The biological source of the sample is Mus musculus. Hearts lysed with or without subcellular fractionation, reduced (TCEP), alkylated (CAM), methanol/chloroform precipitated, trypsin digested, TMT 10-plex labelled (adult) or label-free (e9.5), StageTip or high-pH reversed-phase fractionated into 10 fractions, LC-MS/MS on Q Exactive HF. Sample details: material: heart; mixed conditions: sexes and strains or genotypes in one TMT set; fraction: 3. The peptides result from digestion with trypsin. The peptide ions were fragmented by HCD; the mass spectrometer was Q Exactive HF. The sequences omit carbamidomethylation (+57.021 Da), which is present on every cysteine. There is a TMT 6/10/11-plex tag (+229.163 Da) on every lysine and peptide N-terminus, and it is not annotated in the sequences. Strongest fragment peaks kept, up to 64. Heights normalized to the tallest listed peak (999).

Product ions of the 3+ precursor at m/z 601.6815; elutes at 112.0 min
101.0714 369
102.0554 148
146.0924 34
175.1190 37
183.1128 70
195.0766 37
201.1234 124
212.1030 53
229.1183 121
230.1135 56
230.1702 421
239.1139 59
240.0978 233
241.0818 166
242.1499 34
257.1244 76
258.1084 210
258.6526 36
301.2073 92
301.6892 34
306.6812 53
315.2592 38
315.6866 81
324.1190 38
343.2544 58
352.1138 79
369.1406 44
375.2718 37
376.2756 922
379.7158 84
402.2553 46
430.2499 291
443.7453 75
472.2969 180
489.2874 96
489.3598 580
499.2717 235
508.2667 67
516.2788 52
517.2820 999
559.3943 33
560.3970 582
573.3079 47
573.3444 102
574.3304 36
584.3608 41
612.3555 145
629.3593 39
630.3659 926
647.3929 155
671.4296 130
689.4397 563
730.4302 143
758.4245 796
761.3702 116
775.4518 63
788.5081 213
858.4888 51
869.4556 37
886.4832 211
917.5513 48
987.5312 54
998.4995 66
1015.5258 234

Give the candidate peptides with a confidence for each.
{"AESLQQEVEALK": 0.99}

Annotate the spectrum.
517.28 → b3
630.37 → b4
376.28 → y1
758.42 → b5
560.40 → y3
489.36 → y2
689.44 → y4
230.17 → cleaved tag
101.07 → immonium Q
430.25 → b2
499.27 → b3-H2O
1015.53 → b7
240.10 → int QE-H2O
788.51 → y5
886.48 → b6
258.11 → int QE
102.06 → immonium E
612.36 → b4-H2O
730.43 → a5
671.43 → y4-H2O
201.12 → int SL
229.12 → int EV
489.29 → a3
301.21 → b1
257.12 → int QQ
183.11 → int SL-H2O
998.50 → b7-NH3
230.11 → int QE-CO
987.53 → a7
858.49 → a6
917.55 → y6
402.26 → a2
869.46 → b6-NH3
242.15 → int LQ